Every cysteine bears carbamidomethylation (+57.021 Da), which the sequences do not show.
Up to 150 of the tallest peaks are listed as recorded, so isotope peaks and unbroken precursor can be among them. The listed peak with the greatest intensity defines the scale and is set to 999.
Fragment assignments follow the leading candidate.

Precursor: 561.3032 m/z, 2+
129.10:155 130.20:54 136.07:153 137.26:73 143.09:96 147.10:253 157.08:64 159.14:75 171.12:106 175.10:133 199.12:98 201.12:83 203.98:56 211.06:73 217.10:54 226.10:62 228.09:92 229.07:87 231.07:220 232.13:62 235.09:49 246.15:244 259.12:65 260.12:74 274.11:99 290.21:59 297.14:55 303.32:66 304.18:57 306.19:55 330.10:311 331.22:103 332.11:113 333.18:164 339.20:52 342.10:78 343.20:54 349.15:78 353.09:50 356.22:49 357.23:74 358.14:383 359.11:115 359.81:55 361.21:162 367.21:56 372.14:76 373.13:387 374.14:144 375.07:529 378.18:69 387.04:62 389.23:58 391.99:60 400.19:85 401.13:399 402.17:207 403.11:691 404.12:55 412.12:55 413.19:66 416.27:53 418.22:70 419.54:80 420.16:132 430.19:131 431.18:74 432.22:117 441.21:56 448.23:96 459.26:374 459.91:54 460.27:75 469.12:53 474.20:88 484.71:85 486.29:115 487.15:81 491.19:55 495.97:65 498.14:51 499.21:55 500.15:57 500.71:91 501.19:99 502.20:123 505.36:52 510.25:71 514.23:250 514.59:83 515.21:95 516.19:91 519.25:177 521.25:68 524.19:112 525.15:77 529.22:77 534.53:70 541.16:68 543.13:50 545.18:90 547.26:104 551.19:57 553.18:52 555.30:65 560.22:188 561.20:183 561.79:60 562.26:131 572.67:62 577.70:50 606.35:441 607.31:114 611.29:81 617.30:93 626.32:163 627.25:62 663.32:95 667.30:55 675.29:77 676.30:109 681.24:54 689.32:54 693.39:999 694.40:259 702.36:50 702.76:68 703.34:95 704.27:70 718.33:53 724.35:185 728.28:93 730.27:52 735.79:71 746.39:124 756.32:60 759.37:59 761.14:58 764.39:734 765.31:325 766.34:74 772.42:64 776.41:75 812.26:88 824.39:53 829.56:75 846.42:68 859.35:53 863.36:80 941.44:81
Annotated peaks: 147.10 (y1 +K), 246.15 (y2 +V), 459.26 (y5 +GGV), 606.35 (y6 +F), 693.39 (y7 +S), 764.39 (y8 +A), 863.36 (y9 +V), 432.22 (y9++), 259.12 (b2 +(-17.03)-QF), 358.14 (b3 +V), 663.32 (b6 +ASF), 129.10 (y1-H2O), 676.30 (y7-NH3), 746.39 (y8-H2O), 846.42 (y9-NH3), 412.12 (b4-NH3), 499.21 (b5-NH3), 702.36 (b7-H2O), 759.37 (b8-H2O), 859.35 (b9-NH3), 231.07 (a2), 330.10 (a3), 359.11 (b3 M+1), 607.31 (y6 M+1), 694.40 (y7 M+1), 765.31 (y8 M+1)
Leading candidate: (-17.03)-QFVASFGGVVK [0.99]
Mods: cyclisation to pyroglutamate on the N-terminus; Molecular formula: C54H80N12O14; Theoretical neutral mass: 1120.5917 Da; Mass error: +0.1 ppm; Backbone bonds with an ion: 7 of 10; Protein: DNA-directed RNA polymerase subunit beta' (rpoC2, Q110H3); Precursor neutral mass: 1120.592 Da; Residues the ladder does not order: Q1-F2, G7-V9

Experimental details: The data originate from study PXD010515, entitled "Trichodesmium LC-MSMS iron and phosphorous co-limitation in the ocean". Taxonomy: Trichodesmium erythraeum IMS101. Protease: trypsin. Instrument = Orbitrap Fusion. Expect fragment mass errors of up to 0.5 m/z.